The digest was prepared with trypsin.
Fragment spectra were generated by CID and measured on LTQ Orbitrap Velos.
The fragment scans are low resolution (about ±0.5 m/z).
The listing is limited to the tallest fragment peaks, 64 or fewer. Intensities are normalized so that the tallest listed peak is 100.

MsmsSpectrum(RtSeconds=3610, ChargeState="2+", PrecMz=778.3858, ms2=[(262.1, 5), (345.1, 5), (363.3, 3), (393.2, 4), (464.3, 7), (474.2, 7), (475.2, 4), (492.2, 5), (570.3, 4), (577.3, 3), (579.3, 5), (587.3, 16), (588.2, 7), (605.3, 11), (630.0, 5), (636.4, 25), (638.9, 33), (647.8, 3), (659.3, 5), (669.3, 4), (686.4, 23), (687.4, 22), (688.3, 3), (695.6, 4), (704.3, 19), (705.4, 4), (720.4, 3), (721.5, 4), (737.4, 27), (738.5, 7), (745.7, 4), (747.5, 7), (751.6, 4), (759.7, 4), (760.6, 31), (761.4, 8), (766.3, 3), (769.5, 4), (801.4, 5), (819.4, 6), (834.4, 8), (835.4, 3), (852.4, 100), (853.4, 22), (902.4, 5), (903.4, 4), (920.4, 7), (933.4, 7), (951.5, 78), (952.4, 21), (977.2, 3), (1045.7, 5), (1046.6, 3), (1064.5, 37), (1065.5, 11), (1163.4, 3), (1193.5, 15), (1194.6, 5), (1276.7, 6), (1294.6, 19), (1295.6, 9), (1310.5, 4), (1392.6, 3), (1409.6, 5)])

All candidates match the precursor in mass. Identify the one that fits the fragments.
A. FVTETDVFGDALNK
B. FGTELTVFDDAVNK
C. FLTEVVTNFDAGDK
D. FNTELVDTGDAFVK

D, sequence FNTELVDTGDAFVK. The b and y ion matches total 2 for A, 2 for B, 7 for C and 22 for D.

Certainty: confident, 99%
Explained peaks: y(8) 852.4 | y(9) 951.5 | y(10) 1064.5 | y(12)-H2O^2 638.9 | y(7) 737.4 | y(6) 636.4 | b(6)-H2O 686.4 | y(8) isotope 853.4 | y(9) isotope 952.4 | b(6) 704.3 | y(12) 1294.6 | b(5)-H2O 587.3 | y(11) 1193.5 | b(5) 605.3 | y(10) isotope 1065.5 | y(12) isotope 1295.6 | y(8)-H2O 834.4 | y(9)-H2O 933.4 | b(8) 920.4 | b(4)-H2O 474.2 | y(7) isotope 738.5 | b(7) 819.4 | y(12)-H2O 1276.7 | y(11) isotope 1194.6 | b(2) 262.1 | b(13) 1409.6 | b(3)-H2O 345.1 | b(7)-H2O 801.4 | y(5) 579.3 | b(4) 492.2 | b(8)-H2O 902.4 | b(6) isotope 705.4 | prec-H2O^2 769.5 | b(12) 1310.5 | y(3) 393.2 | b(13)-NH3 1392.6 | a(5) 577.3 | b(3) 363.3 | y(7)-NH3 720.4 | b(11) 1163.4